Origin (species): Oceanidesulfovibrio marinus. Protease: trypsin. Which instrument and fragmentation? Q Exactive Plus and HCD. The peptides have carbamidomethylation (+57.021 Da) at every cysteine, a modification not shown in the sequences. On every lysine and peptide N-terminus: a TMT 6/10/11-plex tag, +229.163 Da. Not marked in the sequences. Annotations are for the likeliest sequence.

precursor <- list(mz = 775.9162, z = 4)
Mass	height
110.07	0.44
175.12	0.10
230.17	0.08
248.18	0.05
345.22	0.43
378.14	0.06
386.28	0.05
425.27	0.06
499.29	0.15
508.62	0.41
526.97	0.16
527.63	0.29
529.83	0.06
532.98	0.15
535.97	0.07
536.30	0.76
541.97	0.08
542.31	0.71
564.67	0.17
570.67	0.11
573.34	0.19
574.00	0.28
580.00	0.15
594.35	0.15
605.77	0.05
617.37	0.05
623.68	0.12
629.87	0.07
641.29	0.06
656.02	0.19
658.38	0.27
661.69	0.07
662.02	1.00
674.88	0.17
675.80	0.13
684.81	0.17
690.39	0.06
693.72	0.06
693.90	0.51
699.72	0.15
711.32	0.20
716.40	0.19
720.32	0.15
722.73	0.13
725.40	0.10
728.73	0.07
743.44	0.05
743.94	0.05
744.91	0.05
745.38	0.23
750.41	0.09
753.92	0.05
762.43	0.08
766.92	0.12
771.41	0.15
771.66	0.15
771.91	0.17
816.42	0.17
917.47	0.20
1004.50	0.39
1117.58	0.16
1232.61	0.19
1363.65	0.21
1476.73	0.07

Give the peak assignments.
662.02: b15+++, 542.31: b12+++, 693.90: b10++, 110.07: imm. H, 345.22: y3, 508.62: b11+++, 1004.50: y10, 658.38: b9++, 745.38: y7, 1363.65: y13, 917.47: y9, 1232.61: y12, 573.34: y5, 771.91: prec-NH3++++ isotope, 816.42: y8, 1117.58: y11, 771.66: prec-NH3++++, 699.72: b16+++, 594.35: b7++, 580.00: b13+++, 771.41: prec-H2O++++, 623.68: b14+++, 175.12: y1, 762.43: b11++, 230.17: intact tag, 629.87: b8++, 1476.73: y14, 728.73: b17+++, 529.83: b6++, 753.92: b11-NH3++, 386.28: b3++

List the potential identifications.
KLASAEEAGAHTIMDLSTAGDLDGIR - 0.99

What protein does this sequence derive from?
Phosphomethylpyrimidine synthase (thiC, A0ABX6NIP5), residues 84 to 109; the same sequence is also encoded elsewhere (other genes: 1).

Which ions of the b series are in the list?
b3, b6, b7, b8, b9, b10, b11, b12, b13, b14, b15, b16 and b17.

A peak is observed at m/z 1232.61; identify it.
The annotation at m/z 1232.61 is y12, which stands for the last 12 residues (DLSTAGDLDGIR), charge 1+.

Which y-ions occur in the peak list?
y1, y3, y5, y7, y8, y9, y10, y11, y12, y13 and y14.